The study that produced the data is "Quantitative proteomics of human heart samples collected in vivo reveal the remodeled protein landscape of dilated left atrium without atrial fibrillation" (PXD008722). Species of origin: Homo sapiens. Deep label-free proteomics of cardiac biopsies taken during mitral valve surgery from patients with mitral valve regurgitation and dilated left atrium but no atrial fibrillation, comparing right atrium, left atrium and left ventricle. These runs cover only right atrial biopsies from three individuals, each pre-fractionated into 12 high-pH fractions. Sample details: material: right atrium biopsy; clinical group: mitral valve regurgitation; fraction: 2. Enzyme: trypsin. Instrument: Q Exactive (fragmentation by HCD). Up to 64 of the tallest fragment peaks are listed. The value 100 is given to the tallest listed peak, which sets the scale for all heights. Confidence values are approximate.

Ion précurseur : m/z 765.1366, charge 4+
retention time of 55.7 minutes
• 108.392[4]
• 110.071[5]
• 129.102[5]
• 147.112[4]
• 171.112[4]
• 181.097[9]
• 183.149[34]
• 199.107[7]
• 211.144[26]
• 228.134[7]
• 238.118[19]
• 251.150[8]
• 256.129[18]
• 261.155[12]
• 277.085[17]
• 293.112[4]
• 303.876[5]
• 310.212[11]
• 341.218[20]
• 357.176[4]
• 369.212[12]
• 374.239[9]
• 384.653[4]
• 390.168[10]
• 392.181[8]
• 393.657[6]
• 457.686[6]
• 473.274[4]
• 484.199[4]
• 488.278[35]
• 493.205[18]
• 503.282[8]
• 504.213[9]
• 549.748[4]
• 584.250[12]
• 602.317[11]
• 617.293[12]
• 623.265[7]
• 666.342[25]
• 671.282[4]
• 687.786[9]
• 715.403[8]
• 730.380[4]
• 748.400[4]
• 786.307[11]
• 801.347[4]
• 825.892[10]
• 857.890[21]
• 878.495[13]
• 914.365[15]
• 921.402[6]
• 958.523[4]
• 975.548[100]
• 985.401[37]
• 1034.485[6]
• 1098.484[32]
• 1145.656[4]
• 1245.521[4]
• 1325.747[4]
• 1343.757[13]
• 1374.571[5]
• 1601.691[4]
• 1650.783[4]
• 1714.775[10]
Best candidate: HLEGM[Oxidation]SDQAIM[Oxidation]ELNLPTGIPIVYELNK
How sure: 0.99
Share of listed intensity explained: 95% | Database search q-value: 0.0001 | Organism: Homo sapiens
Peak labels: y1 +K 147.112, y2 +N 261.155, y3 +L 374.239, y4 +E 503.282, y5 +Y 666.342, y7 +IV 878.495, y8 +P 975.548, y8++ 488.278, y10 +GI 1145.656, y12 +PT 1343.757, b2 +HL 251.150, b5 +EGM[Oxidation] 584.250, b6 +S 671.282, b7 +D 786.307, b7++ 393.657, b8 +Q 914.365, b8++ 457.686, b9 +A 985.401, b9++ 493.205, b10 +I 1098.484, b10++ 549.748, b11 +M[Oxidation] 1245.521, b11++ 623.265, b12 +E 1374.571, b12++ 687.786, b14 +LN 1601.691, b14++ 801.347, b15 +L 1714.775, b15++ 857.890, y1-H2O 129.102, y8-NH3 958.523, y12-H2O 1325.747, b7-H2O++ 384.653, b9-CH4SO 921.402, b9-H2O++ 484.199, b10-CH4SO 1034.485, b15-CH4SO 1650.783, int GI 171.112, int PT-H2O 181.097, int LP-CO 183.149, int PT 199.107, int LP 211.144, int LN 228.134, int PTG-H2O 238.118, int PTG 256.129, int M[Oxidation]E 277.085, int YE 293.112, int PIV 310.212, int LNL 341.218, int ELN 357.176, int LPTG 369.212, int IM[Oxidation]E 390.168, int VYE 392.181, int PIVY 473.274, int M[Oxidation]ELN 504.213, int PIVYE 602.317, int PIVYEL 715.403, imm(H) 110.071